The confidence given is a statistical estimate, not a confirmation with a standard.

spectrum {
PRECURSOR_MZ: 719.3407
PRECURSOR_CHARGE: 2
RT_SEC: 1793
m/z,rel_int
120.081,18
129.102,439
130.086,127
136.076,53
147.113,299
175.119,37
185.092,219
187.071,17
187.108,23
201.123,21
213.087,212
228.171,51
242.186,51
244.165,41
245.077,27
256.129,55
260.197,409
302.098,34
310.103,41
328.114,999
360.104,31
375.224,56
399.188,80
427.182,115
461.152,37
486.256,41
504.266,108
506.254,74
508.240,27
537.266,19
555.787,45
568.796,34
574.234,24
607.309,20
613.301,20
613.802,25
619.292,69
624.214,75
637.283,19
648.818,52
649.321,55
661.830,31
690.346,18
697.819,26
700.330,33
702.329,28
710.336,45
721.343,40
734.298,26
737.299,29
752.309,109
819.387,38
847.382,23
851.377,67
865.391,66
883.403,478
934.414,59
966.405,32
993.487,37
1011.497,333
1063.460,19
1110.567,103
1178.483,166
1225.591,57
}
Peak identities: y1 (147.11), y2 (260.20), y3 (375.22), y4 (504.27), y5 (619.29), y7 (883.40), y8 (1011.50), y8^2 (506.25), y9 (1110.57), y9^2 (555.79), y10 (1225.59), y10^2 (613.30), y11^2 (648.82), b2 (213.09), b3 (328.11), b4 (427.18), b7 (819.39), b8 (934.41), b9 (1063.46), b10 (1178.48), y1-18 (129.10), y1-17 (130.09), y2-18 (242.19), y4-18 (486.26), y6-18 (702.33), y7-18 (865.39), y8-18 (993.49), b3-18 (310.10), b5-18 (537.27), b6-18 (700.33), b11-18^2 (637.28), a2 (185.09), a4 (399.19), precursor-18^2 (710.34), AD internal (187.07), VK internal (228.17), DE internal (245.08), DED internal (360.10), TDED internal (461.15), KYTD internal (508.24), Y immonium (136.08), y10^2 iso1 (613.80), y11^2 iso1 (649.32)
Matches:
1. [Delta:H(2)C(2)]-DADVKYTDEDLK	high, 85%
Calculated monoisotopic mass: 1436.6671 Da
Mass error: -0.2 ppm
Bonds covered: 10 of 11
Neutral mass: 1436.667 Da
Stretches of unproven order: Y6-T7

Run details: Sampled organism(s): Prevotella intermedia ATCC 25611 = DSM 20706. Experimental condition: strain: ATCC 25611; medium: brain-heart infusion and tryptic soy broth with hemin, vitamin K and cysteine; time: 24 h growth. Digestion: trypsin. Tandem mass spectra were obtained on Orbitrap Fusion Lumos.